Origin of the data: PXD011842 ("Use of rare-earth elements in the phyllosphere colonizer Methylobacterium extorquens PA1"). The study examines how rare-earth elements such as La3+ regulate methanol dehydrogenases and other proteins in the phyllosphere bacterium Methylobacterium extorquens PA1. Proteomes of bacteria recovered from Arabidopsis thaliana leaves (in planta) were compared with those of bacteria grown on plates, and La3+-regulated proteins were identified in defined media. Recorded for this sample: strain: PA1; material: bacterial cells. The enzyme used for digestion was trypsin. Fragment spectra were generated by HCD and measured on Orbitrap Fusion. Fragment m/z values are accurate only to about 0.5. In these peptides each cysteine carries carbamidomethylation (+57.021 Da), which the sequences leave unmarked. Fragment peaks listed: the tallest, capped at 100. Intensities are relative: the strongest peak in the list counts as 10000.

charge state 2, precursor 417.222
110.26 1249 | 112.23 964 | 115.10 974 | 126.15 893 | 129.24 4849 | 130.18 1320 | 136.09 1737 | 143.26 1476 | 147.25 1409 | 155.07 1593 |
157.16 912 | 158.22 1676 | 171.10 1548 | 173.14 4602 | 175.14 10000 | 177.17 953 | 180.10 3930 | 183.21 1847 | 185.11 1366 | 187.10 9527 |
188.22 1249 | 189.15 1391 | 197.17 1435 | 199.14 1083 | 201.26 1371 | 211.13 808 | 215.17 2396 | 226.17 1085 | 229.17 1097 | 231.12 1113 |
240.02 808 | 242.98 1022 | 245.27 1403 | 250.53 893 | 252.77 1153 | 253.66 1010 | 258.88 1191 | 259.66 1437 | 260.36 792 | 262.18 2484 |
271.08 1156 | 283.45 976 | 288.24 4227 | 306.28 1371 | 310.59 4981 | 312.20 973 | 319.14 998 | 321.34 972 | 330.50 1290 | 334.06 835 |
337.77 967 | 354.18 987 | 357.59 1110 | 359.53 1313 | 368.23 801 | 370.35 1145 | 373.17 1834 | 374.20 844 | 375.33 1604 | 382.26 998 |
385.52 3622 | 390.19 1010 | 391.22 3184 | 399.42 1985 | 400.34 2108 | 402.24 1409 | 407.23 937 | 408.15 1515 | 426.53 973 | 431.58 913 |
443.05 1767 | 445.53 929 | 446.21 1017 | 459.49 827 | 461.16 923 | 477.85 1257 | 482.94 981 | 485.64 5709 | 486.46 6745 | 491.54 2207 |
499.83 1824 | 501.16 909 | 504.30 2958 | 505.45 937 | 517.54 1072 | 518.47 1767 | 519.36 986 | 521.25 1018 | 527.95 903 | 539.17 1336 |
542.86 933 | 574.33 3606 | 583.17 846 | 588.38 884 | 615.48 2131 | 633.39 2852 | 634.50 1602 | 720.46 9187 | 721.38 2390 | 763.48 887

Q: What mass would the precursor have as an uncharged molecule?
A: 832.429 Da, the result of (m/z minus 1.00728) times 2.

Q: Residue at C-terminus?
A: Arginine, i.e. R.

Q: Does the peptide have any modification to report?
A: No reportable modification.

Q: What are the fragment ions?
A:
y1+: 175.14
y2+: 262.18
y3+: 391.22
y4+: 504.30
y5+: 633.39
y6+: 720.46
y1-H2O+: 157.16
y3-H2O+: 373.17
b3-H2O+: 312.20
a2+: 173.14
y4+ isotope: 505.45
y6+ isotope: 721.38

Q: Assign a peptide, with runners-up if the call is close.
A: LSELESR
Est. probability: 99%
Other candidates: none